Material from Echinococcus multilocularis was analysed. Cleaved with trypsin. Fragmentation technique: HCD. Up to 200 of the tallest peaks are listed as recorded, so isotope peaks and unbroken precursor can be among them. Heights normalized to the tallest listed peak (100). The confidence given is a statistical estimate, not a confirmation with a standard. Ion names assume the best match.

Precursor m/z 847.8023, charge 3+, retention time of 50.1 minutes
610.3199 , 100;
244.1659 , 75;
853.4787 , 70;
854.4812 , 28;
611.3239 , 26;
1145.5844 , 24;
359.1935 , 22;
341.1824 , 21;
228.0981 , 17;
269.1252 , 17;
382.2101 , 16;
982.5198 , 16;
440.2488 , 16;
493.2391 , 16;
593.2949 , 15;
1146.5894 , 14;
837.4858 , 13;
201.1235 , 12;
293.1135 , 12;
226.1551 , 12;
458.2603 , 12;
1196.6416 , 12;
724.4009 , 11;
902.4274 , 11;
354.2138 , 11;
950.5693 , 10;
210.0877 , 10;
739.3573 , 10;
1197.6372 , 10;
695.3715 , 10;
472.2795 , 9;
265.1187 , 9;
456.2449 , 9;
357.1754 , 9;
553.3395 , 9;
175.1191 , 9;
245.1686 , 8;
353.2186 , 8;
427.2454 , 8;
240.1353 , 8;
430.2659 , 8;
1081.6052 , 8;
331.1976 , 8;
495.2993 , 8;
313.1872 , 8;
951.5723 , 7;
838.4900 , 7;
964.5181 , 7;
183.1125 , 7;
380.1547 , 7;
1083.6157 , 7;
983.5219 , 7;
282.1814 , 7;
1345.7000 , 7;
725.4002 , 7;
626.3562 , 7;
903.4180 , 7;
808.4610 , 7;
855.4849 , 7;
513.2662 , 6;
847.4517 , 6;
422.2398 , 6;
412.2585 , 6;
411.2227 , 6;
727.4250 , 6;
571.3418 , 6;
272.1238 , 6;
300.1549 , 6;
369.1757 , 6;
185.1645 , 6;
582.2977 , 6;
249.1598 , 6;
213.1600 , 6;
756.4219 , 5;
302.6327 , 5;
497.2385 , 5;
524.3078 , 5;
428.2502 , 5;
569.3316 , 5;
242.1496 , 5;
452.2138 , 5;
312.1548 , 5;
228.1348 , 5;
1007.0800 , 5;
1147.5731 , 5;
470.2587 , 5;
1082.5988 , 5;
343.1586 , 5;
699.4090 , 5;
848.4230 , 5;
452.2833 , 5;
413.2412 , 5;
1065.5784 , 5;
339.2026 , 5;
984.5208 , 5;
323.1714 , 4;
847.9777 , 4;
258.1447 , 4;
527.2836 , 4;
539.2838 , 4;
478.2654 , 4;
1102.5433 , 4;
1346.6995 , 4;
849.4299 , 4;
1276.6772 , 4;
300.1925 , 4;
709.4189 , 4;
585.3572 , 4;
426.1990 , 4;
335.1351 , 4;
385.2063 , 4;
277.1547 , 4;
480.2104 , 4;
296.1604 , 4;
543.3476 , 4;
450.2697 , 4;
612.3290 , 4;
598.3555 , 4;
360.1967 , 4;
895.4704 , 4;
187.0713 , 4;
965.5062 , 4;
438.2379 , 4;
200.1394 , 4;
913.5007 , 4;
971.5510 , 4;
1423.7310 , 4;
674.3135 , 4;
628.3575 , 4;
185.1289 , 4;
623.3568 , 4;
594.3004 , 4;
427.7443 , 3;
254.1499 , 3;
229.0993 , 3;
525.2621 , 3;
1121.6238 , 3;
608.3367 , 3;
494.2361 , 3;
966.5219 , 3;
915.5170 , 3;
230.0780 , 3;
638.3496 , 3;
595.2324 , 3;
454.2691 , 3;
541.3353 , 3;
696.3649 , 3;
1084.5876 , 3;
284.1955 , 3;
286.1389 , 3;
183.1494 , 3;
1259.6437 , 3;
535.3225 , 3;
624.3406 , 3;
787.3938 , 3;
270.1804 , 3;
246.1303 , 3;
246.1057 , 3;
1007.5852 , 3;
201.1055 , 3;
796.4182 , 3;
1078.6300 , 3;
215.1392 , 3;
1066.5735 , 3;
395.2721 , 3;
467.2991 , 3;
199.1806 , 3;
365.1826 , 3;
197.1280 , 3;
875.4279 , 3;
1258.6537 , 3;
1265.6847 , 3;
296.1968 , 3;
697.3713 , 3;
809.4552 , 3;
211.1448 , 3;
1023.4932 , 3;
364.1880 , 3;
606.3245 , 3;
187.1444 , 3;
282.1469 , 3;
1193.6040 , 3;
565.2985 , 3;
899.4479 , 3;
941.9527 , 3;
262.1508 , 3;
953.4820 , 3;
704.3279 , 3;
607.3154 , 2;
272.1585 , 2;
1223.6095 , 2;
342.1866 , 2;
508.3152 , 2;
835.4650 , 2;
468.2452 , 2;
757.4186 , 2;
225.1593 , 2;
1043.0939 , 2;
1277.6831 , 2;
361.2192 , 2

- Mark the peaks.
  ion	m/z
y2 +PK	244.1659
y4 +LD	472.2795
y5 +L	585.3572
y6 +N	699.4090
y7 +G	756.4219
y8 +P	853.4787
y8++	427.2454
y9 +E	982.5198
y10 +Y	1145.5844
y11 +I	1258.6537
y12 +S	1345.7000
b3 +GTS	246.1057
b4 +L	359.1935
b5 +V	458.2603
b6 +L	571.3418
b7 +G	628.3575
b8 +V	727.4250
b10 +DA	913.5007
b12 +LG	1083.6157
y2-H2O	226.1551
y4-H2O	454.2691
y8-H2O	835.4650
y9-H2O	964.5181
y9-NH3	965.5062
b3-H2O	228.0981
b4-H2O	341.1824
b5-H2O	440.2488
b6-H2O	553.3395
b8-H2O	709.4189
b12-H2O	1065.5784
a4	331.1976
a5	430.2659
a6	543.3476
internal-GLS-H2O	240.1353
internal-ALG	242.1496
internal-GLS	258.1447
internal-PGN	269.1252
internal-VLG	270.1804
internal-GVD	272.1238
internal-SLV-H2O	282.1814
internal-LGL	284.1955
internal-VDA	286.1389
internal-DAL	300.1549
internal-SLV	300.1925
internal-GVDA	343.1586
internal-DALG	357.1754
internal-SIY	364.1880
internal-PGNL	382.2101
internal-LGVD	385.2063
internal-NLLD	456.2449
internal-PGNLLD	610.3199
b3-H2O 13C	229.0993
y2 13C	245.1686
b4-H2O 13C	342.1866
b4 13C	360.1967
y8++ 13C	427.7443
internal-PGNLLD 13C	611.3239
internal-PGNLLD 13C2	612.3290
y7 13C	757.4186
y8 13C	854.4812
y8 13C2	855.4849
y9 13C	983.5219
y9 13C2	984.5208
b12-H2O 13C	1066.5735
y10 13C	1146.5894
y12 13C	1346.6995

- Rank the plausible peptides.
  GTSLVLGVDALGLSIYEPGNLLDPK
Confidence: confident

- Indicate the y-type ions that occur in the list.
  y2, y4, y5, y6, y7, y8, y9, y10, y11 and y12.